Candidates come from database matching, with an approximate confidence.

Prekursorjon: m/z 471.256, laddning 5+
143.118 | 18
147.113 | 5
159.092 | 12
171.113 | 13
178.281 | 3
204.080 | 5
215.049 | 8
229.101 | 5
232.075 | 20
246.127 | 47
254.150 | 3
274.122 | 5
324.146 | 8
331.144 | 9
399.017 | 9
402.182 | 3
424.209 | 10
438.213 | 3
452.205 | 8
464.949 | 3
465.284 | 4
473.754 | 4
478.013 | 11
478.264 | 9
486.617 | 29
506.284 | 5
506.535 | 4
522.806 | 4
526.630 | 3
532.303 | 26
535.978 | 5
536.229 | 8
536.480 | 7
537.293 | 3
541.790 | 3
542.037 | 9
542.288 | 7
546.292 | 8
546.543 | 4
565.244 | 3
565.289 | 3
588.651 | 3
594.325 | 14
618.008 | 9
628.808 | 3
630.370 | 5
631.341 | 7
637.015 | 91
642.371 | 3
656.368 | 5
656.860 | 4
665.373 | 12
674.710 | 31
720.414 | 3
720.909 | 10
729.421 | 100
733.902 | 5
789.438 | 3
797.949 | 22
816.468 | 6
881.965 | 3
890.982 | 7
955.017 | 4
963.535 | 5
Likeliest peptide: VAC(cam)IGAWHPARVAFSVARAGQK
Match probability: 99%
PTMs: carbamidomethylation on C3
Formula: C105H166N34O26S
Intensity explained: 74%
Bond coverage: 11 of 21
Fragment ions: 729.421 (y14²⁺) | 637.015 (y18³⁺) | 246.127 (int C(cam)I-CO) | 674.710 (y19³⁺) | 486.617 (y14³⁺) | 532.303 (y15³⁺) | 797.949 (y15²⁺) | 232.075 (int AC(cam)) | 143.118 (a2) | 594.325 (y16³⁺) | 171.113 (b2) | 159.092 (W immonium) | 720.909 (y14-NH3²⁺) | 618.008 (y17³⁺) | 331.144 (b3) | 324.146 (int WH) | 452.205 (int GAWH) | 890.982 (y16²⁺) | 816.468 (y8) | 274.122 (int C(cam)I) | 630.370 (y6) | 204.080 (int AC(cam)-CO) | 963.535 (y9) | 147.113 (y1) | 955.017 (y18²⁺) | 473.754 (y9-NH3²⁺) | 642.371 (int PARVAF) | 789.438 (y15-NH3²⁺) | 720.414 (y14-H2O²⁺) | 402.182 (int AC(cam)IG)

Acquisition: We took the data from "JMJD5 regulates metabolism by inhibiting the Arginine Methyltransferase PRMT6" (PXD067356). Species in the dataset: Homo sapiens and Mus musculus. The sample: genotype: JMJD5 wild type. enzyme=trypsin. Mass spectrometer: Orbitrap Fusion Lumos. Fragmentation method: HCD.